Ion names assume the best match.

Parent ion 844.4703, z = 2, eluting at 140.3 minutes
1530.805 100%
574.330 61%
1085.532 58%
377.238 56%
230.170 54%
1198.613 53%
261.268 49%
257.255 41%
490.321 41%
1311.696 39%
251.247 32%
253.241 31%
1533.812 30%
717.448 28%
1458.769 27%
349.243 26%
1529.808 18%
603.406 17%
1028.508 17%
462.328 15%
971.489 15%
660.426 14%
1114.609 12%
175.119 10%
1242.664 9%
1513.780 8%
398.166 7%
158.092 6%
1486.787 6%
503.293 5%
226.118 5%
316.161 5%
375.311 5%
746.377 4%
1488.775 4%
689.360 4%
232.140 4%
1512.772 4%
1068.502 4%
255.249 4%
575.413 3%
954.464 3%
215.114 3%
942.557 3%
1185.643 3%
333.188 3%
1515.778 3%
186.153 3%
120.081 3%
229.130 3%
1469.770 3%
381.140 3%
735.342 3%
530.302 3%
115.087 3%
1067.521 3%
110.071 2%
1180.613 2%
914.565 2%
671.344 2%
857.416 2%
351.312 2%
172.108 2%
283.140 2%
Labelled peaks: 120.081 -> F immonium, 158.092 -> y1-NH3, 175.119 -> y1, 215.114 -> y2-NH3, 226.118 -> int(PQ), 230.170 -> tag ion, 232.140 -> y2, 283.140 -> int(GPQ), 316.161 -> y3-NH3, 333.188 -> y3, 349.243 -> a1, 377.238 -> b1, 398.166 -> int(PQGD), 462.328 -> a2, 490.321 -> b2, 503.293 -> y5, 574.330 -> y6, 575.413 -> a3, 603.406 -> b3, 660.426 -> b4, 671.344 -> y7-H2O, 689.360 -> y7, 717.448 -> b5, 746.377 -> y8, 857.416 -> y9-NH3, 914.565 -> a7, 942.557 -> b7, 954.464 -> y10-NH3, 971.489 -> y10, 1028.508 -> y11, 1067.521 -> y12-H2O, 1068.502 -> y12-NH3, 1085.532 -> y12, 1114.609 -> b9, 1180.613 -> y13-H2O, 1185.643 -> b10, 1198.613 -> y13, 1242.664 -> b11, 1311.696 -> y14
Hits:
1) (tmt)-FIIGGPQGDAGLTGR [very strong, 99%]
Elemental formula: C72[13C]4H123N20[15N]O22 | Precursor error: +0.3 ppm | Cleavages seen: 13 of 14 | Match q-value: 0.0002 | From protein: S-adenosylmethionine synthase (MGAL_10B001377, A0A8B6BFG4) | Protein positions: 266-280 | Organism: Mytilus galloprovincialis | Measured neutral mass: 1686.926 Da

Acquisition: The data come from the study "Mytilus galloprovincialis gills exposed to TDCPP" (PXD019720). The sample under study is from Mytilus galloprovincialis. Experimental condition: run type: fraction series; material: gills; mixed conditions: control, solvent control (acetone) and TDCPP 10 µg/L at 7 and 28 days; extract: high pH reversed-phase peptide fraction; fraction: fraction 7. Proteins were proteolysed with trypsin. Acquired on LTQ Orbitrap Elite.